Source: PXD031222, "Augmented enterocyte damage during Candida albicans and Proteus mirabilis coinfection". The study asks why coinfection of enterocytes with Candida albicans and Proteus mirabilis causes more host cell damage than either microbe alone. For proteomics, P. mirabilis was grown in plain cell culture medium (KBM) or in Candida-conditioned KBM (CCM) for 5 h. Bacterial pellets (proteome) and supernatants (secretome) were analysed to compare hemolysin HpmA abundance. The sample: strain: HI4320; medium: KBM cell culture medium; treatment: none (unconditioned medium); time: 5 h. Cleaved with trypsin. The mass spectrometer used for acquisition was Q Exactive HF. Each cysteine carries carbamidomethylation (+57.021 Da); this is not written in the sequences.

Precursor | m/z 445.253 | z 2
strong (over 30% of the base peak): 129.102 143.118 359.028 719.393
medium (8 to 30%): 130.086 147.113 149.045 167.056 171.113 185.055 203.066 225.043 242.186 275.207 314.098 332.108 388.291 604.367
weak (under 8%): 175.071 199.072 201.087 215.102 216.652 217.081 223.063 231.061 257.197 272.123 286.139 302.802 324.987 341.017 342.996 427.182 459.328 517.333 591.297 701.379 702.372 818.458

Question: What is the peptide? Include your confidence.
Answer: AVDSELKK (confidence 0.99)

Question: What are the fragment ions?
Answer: 143.12 = a2; 129.10 = y1-H2O; 719.39 = y6; 332.11 = internal DSE; 314.10 = internal DSE-H2O; 275.21 = y2; 242.19 = internal LK; 171.11 = b2; 185.06 = internal DS-H2O; 388.29 = y3; 604.37 = y5; 147.11 = y1; 130.09 = y1-NH3; 203.07 = internal DS; 257.20 = y2-H2O; 217.08 = internal SE; 215.10 = internal VD; 701.38 = y6-H2O; 818.46 = y7; 702.37 = y6-NH3; 517.33 = y4; 175.07 = internal DS-CO; 286.14 = b3; 199.07 = internal SE-H2O

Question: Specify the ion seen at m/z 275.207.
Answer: The signal at m/z 275.207 is annotated y2: the last 2 residues (KK), charge 1+.

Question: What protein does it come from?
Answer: Trigger factor (tig, B4EU52, Proteus mirabilis), residues 27 to 34.